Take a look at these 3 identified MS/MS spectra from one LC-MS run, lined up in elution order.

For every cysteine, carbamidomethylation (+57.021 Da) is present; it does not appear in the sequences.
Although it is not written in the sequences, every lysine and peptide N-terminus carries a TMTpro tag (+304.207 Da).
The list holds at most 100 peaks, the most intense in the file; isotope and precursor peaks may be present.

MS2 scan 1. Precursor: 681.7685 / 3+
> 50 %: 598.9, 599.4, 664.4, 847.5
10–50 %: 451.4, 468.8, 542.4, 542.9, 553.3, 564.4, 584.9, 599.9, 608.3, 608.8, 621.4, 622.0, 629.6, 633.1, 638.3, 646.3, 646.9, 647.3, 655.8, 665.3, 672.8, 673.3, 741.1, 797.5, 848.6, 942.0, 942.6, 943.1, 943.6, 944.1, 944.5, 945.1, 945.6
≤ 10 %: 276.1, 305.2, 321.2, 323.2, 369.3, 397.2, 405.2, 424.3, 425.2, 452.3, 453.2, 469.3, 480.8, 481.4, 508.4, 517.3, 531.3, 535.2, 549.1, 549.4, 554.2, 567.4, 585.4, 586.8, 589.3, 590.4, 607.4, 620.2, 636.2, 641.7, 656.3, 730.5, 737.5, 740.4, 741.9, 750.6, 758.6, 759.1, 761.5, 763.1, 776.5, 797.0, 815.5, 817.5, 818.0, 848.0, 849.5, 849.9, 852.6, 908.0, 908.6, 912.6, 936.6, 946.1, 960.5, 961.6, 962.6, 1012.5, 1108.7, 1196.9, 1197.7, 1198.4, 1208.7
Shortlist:
#1 KAQFLPWLK: 99%
PTMs: only the fixed ones; Formula: C81[13C]21H162N16[15N]6O20; Calculated monoisotopic mass: 2042.2862 Da; Taxon: Streptomyces formicae; Observed mass: 2042.284 Da; Residues whose order the peaks leave open: A2-Q3
Fragment matches:
y4^2+ 424.3
y1 451.4
y1 iso1 452.3
b3^2+ 468.8
y5^2+ 480.8
b4^2+ 542.4
y2 564.4
b5^2+ 598.9
b6^2+ 647.3
b1 737.5
b7^2+ 740.4
y3 750.6
b8^2+ 797.5
y4 847.5
a3 908.6
b3 936.6
y5 960.5
b5 1196.9
b5 iso1 1197.7

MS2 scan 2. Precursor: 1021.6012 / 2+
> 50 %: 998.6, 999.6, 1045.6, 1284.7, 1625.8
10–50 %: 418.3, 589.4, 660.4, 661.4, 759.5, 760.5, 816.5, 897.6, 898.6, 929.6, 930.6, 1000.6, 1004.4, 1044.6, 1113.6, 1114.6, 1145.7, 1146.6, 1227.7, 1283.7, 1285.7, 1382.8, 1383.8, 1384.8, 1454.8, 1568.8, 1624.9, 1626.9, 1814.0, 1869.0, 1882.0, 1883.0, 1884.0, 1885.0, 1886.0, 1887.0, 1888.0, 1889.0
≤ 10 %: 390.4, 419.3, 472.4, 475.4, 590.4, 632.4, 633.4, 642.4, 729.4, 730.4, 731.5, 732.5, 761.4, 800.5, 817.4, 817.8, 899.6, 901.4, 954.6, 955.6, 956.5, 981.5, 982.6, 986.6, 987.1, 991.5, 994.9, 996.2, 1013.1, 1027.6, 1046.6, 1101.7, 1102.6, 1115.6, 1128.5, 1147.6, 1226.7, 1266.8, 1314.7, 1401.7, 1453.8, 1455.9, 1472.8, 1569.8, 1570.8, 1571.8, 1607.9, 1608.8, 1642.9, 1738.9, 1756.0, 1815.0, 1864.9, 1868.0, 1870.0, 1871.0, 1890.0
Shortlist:
#1 IGNAVGLDTPASAVALLR: 99%
PTMs: only the fixed ones; Formula: C84[13C]7H157N23[15N]2O27; Calculated monoisotopic mass: 2041.1856 Da; Observed mass: 2041.188 Da; Residues whose order the peaks leave open: S12-V14, A15-L17
Fragment matches:
a1 390.4
b1 418.3
b1 iso1 419.3
y4 472.4
b2 475.4
b3 589.4
b3 iso1 590.4
a4 632.4
b4 660.4
b4 iso1 661.4
y7 729.4
a5 731.5
b5 759.5
b5 iso1 760.5
y8 800.5
b6 816.5
b6 iso1 817.4
y9 897.6
b7 929.6
y10 998.6
b8-NH3 1027.6
b8 1044.6
y11 1113.6
b9-NH3 1128.5
b9 1145.7
y12 1226.7
y13-NH3 1266.8
y13 1283.7
y14 1382.8
b12-NH3 1383.8
b12-NH3 iso1 1384.8
b13-NH3 1454.8
b13-NH3 iso1 1455.9
y17-NH3 1607.9
y17-NH3 iso1 1608.8
y17 1624.9
b17 1868.0

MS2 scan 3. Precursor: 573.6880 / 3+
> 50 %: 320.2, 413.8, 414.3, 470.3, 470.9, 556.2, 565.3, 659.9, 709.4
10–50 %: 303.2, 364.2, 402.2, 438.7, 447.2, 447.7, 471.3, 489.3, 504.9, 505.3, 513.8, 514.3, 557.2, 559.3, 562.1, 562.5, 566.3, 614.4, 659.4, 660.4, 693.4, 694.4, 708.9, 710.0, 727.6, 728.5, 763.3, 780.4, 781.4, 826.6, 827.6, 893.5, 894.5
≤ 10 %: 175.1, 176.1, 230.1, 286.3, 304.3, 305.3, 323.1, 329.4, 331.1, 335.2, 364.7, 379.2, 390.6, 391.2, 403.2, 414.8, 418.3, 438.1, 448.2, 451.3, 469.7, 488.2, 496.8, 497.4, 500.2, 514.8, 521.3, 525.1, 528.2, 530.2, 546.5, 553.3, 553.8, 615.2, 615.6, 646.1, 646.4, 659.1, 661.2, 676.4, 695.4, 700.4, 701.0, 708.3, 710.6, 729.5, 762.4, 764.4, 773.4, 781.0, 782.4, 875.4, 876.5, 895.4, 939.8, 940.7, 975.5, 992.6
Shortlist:
#1 LPVLVLSQYVQR: 99%
PTMs: only the fixed ones; Formula: C74[13C]7H136N18[15N]2O20; Calculated monoisotopic mass: 1718.0415 Da; Taxon: Streptomyces formicae; Observed mass: 1718.042 Da; Residues whose order the peaks leave open: P2-V3
Fragment matches:
y1 175.1
y2 303.2
b4^2+ 364.2
y3 402.2
y3 iso1 403.2
b1 418.3
y7^2+ 447.2
b6^2+ 470.3
y8^2+ 496.8
b7-H2O^2+ 504.9
b7^2+ 514.3
y4 565.3
y4 iso1 566.3
b3 614.4
b9^2+ 659.9
y5-NH3 676.4
y5 693.4
b10^2+ 708.9
b4 727.6
y6 780.4
b5 826.6
b5 iso1 827.6
y7 893.5
y7 iso1 894.5
b6 939.8
y8 992.6

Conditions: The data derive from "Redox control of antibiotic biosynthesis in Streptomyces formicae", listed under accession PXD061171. The analysed material came from Streptomyces formicae. The sample: material: whole-cell biomass; medium: SFM agar; time: 5 days growth. The proteins underwent trypsin digestion. Measured on Orbitrap Eclipse (CID). The fragment scans are low resolution (about ±0.5 m/z).